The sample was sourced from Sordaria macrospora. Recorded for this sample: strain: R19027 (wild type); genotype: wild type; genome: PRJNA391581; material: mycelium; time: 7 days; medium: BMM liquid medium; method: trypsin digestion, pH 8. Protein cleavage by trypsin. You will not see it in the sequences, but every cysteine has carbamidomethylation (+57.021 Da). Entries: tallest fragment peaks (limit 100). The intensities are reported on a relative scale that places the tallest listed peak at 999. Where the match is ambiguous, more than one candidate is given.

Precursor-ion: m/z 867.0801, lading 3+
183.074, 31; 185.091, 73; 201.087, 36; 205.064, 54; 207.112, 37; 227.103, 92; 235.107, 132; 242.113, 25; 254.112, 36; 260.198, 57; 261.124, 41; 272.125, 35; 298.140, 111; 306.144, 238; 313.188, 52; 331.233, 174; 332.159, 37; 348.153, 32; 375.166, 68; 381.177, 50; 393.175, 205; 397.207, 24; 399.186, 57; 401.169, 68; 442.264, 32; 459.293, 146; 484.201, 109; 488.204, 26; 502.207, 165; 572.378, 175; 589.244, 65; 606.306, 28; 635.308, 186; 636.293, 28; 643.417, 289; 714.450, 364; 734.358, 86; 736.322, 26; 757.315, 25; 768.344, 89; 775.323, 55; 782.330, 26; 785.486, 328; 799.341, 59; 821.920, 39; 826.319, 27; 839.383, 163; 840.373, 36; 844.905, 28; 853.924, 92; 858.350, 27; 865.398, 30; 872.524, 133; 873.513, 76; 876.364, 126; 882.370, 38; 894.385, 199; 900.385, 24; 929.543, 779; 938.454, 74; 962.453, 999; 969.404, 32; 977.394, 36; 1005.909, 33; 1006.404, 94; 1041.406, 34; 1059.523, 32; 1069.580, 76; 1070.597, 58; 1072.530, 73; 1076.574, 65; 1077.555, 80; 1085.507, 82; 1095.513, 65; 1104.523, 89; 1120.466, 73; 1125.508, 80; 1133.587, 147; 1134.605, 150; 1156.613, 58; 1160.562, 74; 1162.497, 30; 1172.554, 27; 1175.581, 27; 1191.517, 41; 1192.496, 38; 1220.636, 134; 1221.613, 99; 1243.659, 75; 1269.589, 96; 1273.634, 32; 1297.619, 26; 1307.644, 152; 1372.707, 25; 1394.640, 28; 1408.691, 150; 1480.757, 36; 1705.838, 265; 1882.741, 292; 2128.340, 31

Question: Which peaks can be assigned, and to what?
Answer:
ion	m/z
y2 +LK	260.198
y3 +A	331.233
y4 +Q	459.293
y5 +L	572.378
y6 +A	643.417
y7 +A	714.450
y8 +A	785.486
y9 +S	872.524
y10 +G	929.543
y11 +M[+15.9949]	1076.574
y12 +G	1133.587
y13 +S	1220.636
y14 +S	1307.644
y15 +T	1408.691
y18 +PEA	1705.838
b3 +SAF	306.144
b4 +S	393.175
b9	894.385
b11 +PE	1120.466
b12 +A	1191.517
y4-NH3	442.264
y14-CH4SO	1243.659
y18-NH3²⁺	844.905
y23-NH3²⁺	1095.513
b4-H2O	375.166
b8-H2O	775.323
b9-H2O	876.364
int. SP	185.091
int. EA	201.087
int. GM[+15.9949]	205.064
int. FS-CO	207.112
int. PE	227.103
int. FS	235.107
int. SPS-H2O	254.112
int. SPS	272.125
int. PEA	298.140
int. ALQ	313.188
int. FSP	332.159
int. TPEA	399.186
int. PSSE	401.169

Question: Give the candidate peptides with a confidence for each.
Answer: SAFSPSSETPEATSSGM[+15.9949]GSAAALQALK
Estimated confidence: high
Also possible: none found

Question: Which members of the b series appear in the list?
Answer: b3, b4, b9, b11 and b12.

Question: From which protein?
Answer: DUF7721 domain-containing protein (SMACR_00186, A0A8S9A4J2), residues 128 to 154.

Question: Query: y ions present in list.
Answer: y2, y3, y4, y5, y6, y7, y8, y9, y10, y11, y12, y13, y14, y15 and y18.